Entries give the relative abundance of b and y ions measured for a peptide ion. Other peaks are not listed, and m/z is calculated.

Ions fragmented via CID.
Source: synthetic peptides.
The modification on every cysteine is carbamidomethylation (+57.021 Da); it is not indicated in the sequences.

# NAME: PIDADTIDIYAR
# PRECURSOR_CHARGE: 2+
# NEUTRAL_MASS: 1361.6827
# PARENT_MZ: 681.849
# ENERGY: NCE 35
MZ	norm. int.	ion
1188.578	3.0	b11
1152.553	82.0	y10
1117.541	3.0	b10
1037.526	52.0	y9
966.489	83.0	y8
954.478	8.0	b9
851.462	85.0	y7
841.394	45.0	b8
750.414	58.0	y6
726.367	12.0	b7
637.330	100.0	y5
633.322	2.0	y11++
613.283	22.0	b6
576.780	6.0	y10++
522.303	83.0	y4
519.267	1.0	y9++
512.235	40.0	b5
483.748	2.0	y8++
409.219	43.0	y3
397.208	14.0	b4
326.171	18.0	b3
246.156	7.0	y2
211.144	6.0	b2
//

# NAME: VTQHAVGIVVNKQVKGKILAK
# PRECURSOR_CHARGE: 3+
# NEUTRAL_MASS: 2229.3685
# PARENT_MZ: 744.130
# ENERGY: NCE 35
MZ	norm. int.	ion
1424.931	1.0	y13
1325.863	3.0	y12
1246.727	4.0	b12
1226.794	6.0	y11
1118.632	5.0	b11
1112.751	3.0	y10
1066.157	3.0	y20++
1042.639	32.0	b20++
1015.633	25.0	y19++
1007.120	31.0	b19++
1004.589	9.0	b10
984.656	20.0	y9
951.604	100.0	y18++
950.578	10.0	b18++
905.520	14.0	b9
894.036	5.0	b17++
883.075	97.0	y17++
856.598	16.0	y8
847.556	100.0	y16++
829.989	3.0	b16++
806.452	16.0	b8
801.478	8.0	b15++
798.022	80.0	y15++
769.511	5.0	y14++
757.529	14.0	y7
737.430	4.0	b14++
712.969	27.0	y13++
693.368	12.0	b7
687.896	18.0	b13++
663.435	11.0	y12++
636.346	25.0	b6
629.434	32.0	y6
623.867	4.0	b12++
613.901	9.0	y11++
572.413	4.0	y5
556.879	6.0	y10++
537.278	29.0	b5
502.798	2.0	b10++
492.832	5.0	y9++
466.241	12.0	b4
453.264	2.0	b9++
444.318	4.0	y4
403.730	2.0	b8++
379.268	1.0	y7++
331.234	5.0	y3
329.182	1.0	b3
218.150	1.0	y2
//

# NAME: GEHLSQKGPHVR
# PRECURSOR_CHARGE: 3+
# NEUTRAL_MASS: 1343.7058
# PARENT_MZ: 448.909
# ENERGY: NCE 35
MZ	norm. int.	ion
780.400	10.4	b7
693.415	10.4	y6
652.305	8.3	b6
585.804	22.9	b11++
579.828	25.0	y10++
565.320	56.3	y5
536.270	2.1	b10++
524.246	6.2	b5
511.299	75.0	y9++
508.299	29.2	y4
467.741	2.1	b9++
454.757	14.6	y8++
437.214	100.0	b4
419.214	10.4	b8++
411.246	16.7	y3
390.704	20.8	b7++
347.211	12.5	y6++
326.656	4.2	b6++
324.130	27.1	b3
283.164	39.6	y5++
274.187	10.4	y2
254.653	10.4	y4++
206.127	10.4	y3++
187.071	2.1	b2
175.119	6.2	y1
//

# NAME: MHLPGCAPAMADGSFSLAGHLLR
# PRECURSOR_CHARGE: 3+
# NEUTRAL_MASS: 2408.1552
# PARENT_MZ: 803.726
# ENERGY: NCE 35
MZ	norm. int.	ion
1157.643	2.0	y11
1118.029	3.0	b22++
1071.035	22.0	y21++
1014.493	100.0	y20++
1013.589	2.0	y9
965.967	2.0	y19++
937.456	2.0	y18++
907.905	3.0	b18++
872.386	1.0	b17++
866.521	3.0	y8
821.922	2.0	y16++
779.489	4.0	y7
773.396	3.0	y15++
772.328	3.0	b15++
767.333	5.0	b7
698.794	1.0	b14++
672.357	1.0	y13++
666.405	3.0	y6
595.367	4.0	y5
579.325	2.0	y11++
384.170	1.0	b7++
382.191	14.0	b3
269.677	1.0	y4++
269.107	6.0	b2
//

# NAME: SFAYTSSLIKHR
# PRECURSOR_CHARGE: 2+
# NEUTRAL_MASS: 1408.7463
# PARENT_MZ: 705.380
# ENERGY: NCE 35
MZ	norm. int.	ion
1235.642	6.5	b11
1175.653	18.5	y10
1104.616	29.3	y9
1098.583	3.3	b10
970.488	15.2	b9
941.553	100.0	y8
857.404	7.6	b8
840.505	88.0	y7
753.473	41.3	y6
744.320	2.2	b7
666.441	29.3	y5
661.864	12.0	y11++
657.288	5.4	b6
618.325	3.3	b11++
588.330	85.9	y10++
570.256	9.8	b5
553.357	67.4	y4
552.812	40.2	y9++
471.280	16.3	y8++
469.208	6.5	b4
440.273	60.9	y3
420.756	5.4	y7++
377.240	2.2	y6++
312.178	57.6	y2
306.145	29.3	b3
235.108	21.7	b2
//

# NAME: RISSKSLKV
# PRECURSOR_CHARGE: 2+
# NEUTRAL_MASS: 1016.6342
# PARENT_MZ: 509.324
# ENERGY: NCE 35
MZ	norm. int.	ion
772.468	19.0	b7
659.383	3.0	b6
572.352	6.0	b5
450.785	100.0	b8++
446.297	2.0	y4
386.737	3.0	b7++
359.265	3.0	y3
246.181	5.0	y2
//

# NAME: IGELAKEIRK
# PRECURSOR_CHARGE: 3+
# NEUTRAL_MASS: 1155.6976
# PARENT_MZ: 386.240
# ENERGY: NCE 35
MZ	norm. int.	ion
545.341	2.0	y4
522.314	100.0	y9++
505.803	1.0	b9++
493.803	16.0	y8++
429.282	5.0	y7++
416.298	1.0	y3
372.740	3.0	y6++
371.211	1.0	b7++
300.155	2.0	b3
208.653	1.0	y3++
171.113	3.0	b2
//